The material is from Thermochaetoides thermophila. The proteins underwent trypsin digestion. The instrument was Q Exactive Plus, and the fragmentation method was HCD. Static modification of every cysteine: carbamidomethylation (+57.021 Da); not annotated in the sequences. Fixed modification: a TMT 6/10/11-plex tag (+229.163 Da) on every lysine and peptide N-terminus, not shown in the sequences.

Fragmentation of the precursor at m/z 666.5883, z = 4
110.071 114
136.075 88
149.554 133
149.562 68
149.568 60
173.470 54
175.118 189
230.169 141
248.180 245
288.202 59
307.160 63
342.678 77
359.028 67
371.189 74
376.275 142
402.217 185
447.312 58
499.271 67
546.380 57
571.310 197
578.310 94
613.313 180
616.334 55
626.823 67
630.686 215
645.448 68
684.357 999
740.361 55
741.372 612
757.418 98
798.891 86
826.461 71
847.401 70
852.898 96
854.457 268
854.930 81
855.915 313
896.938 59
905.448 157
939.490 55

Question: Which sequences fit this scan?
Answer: GDPNAGLVNNDPEPMRPITVGDR (near certain, 99%)

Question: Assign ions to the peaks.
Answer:
m/z 175.12: y1
m/z 230.17: whole tag
m/z 402.22: b2
m/z 499.27: b3
m/z 571.31: y10²⁺
m/z 613.31: b4
m/z 626.82: y11-H2O²⁺
m/z 684.36: b5
m/z 741.37: b6
m/z 757.42: y7
m/z 798.89: y14²⁺
m/z 826.46: a7
m/z 847.40: y15-NH3²⁺
m/z 854.46: b7
m/z 855.92: y15²⁺
m/z 896.94: y16-NH3²⁺
m/z 905.45: y16²⁺

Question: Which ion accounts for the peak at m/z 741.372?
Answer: m/z 741.372 = b6; the first 6 residues (GDPNAG), charge 1+.

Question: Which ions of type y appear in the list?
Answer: y1, y7, y10, y14, y15 and y16.

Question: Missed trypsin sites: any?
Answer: No, none.